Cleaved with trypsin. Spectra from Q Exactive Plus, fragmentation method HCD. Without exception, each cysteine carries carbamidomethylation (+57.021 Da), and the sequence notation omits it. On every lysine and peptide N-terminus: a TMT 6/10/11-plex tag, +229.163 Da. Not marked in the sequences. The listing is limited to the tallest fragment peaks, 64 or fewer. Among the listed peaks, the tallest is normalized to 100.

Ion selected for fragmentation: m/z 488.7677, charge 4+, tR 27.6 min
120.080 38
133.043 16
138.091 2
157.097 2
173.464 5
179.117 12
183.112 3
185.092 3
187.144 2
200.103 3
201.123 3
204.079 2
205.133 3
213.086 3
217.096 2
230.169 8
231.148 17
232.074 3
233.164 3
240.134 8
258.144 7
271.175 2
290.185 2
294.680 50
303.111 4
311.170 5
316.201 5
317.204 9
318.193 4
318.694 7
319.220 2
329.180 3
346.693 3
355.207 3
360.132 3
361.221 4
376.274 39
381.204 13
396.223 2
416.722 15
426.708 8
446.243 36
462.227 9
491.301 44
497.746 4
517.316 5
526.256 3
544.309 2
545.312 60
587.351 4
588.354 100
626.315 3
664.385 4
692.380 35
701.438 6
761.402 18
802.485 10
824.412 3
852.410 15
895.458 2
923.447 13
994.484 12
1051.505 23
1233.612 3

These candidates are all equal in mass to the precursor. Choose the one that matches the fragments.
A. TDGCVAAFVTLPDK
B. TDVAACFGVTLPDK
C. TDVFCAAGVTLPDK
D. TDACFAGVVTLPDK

Option C. Matched b and y ions per candidate: 8 for A, 10 for B, 13 for C and 8 for D.

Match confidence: 0.99
Peak labels: 120.08 (imm F), 133.04 (imm C(cam)), 157.10 (internal GV), 183.11 (internal VT-H2O), 185.09 (internal PD-CO), 200.10 (internal AAG), 201.12 (internal VT), 204.08 (internal CA-CO), 213.09 (internal PD), 230.17 (intact tag), 232.07 (internal CA), 240.13 (internal GVT-H2O), 258.14 (internal GVT), 294.68 (y3²⁺), 303.11 (internal CAA), 329.18 (internal AGVT), 360.13 (internal CAAG), 376.27 (y1), 446.24 (b2), 491.30 (y2), 517.32 (a3), 545.31 (b3), 588.35 (y3), 664.39 (a4), 692.38 (b4), 701.44 (y4), 802.49 (y5), 824.41 (a5), 852.41 (b5), 895.46 (a6), 923.45 (b6), 994.48 (b7), 1051.51 (b8), 1233.61 (b10-H2O)